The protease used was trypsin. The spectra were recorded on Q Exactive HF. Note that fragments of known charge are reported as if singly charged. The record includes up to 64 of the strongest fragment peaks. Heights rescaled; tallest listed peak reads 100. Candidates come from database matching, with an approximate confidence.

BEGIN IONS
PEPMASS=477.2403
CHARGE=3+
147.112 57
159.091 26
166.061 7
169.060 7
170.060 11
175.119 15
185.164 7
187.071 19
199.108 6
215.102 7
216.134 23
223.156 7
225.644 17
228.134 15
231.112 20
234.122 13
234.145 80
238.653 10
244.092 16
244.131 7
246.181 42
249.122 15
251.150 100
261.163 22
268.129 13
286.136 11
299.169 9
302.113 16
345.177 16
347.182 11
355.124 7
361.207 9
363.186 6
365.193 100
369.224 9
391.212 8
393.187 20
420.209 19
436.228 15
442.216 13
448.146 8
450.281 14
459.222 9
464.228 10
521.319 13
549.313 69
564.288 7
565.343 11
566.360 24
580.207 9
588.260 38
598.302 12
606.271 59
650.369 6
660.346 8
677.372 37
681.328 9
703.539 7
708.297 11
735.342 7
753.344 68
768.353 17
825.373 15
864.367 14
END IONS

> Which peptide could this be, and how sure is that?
{"LHNLAQFEGGESK": "99%"}

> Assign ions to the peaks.
| m/z | ion |
|---|---|
| 147.11 | y1 |
| 169.06 | internal EG-H2O |
| 187.07 | internal EG |
| 216.13 | y2-H2O |
| 223.16 | a2 |
| 228.13 | internal NL |
| 234.15 | y2 |
| 244.09 | internal EGG |
| 251.15 | b2 |
| 299.17 | internal NLA |
| 345.18 | y3-H2O |
| 347.18 | b3-H2O |
| 363.19 | y3 |
| 365.19 | b3 |
| 420.21 | y4 |
| 436.23 | internal HNLA |
| 459.22 | y5-H2O |
| 521.32 | a5 |
| 549.31 | b5 |
| 588.26 | y6-H2O |
| 606.27 | y6 |
| 660.35 | b6-NH3 |
| 677.37 | b6 |
| 753.34 | y7 |
| 864.37 | y8-NH3 |

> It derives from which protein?
Transformation/transcription domain-associated protein (TRRAP, Q9Y4A5), residues 3822 to 3834.